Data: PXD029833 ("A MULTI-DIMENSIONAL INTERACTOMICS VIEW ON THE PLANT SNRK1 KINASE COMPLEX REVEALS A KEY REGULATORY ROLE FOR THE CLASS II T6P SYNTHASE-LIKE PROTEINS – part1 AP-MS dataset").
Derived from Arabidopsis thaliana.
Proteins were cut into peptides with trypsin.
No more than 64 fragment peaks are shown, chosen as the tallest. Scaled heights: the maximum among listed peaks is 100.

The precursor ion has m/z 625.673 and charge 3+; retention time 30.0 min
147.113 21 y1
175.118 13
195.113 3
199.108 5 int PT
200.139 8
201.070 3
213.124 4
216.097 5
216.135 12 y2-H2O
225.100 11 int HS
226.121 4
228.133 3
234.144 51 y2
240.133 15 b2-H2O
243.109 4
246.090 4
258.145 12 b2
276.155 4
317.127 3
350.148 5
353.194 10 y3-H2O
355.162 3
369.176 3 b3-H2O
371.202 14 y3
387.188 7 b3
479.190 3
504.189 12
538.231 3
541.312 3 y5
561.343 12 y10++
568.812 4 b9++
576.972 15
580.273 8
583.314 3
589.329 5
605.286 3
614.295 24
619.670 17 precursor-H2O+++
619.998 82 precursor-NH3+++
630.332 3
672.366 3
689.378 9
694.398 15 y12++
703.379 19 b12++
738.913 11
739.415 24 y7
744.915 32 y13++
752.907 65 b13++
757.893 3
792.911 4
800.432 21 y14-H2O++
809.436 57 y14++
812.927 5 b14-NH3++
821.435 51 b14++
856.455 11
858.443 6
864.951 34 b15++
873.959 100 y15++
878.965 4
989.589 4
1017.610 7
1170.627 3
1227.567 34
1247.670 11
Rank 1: KEETHEILRPTAVHSK
ID confidence: high
Explained intensity: 73%
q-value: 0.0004
Precursor neutral mass: 1873.997 Da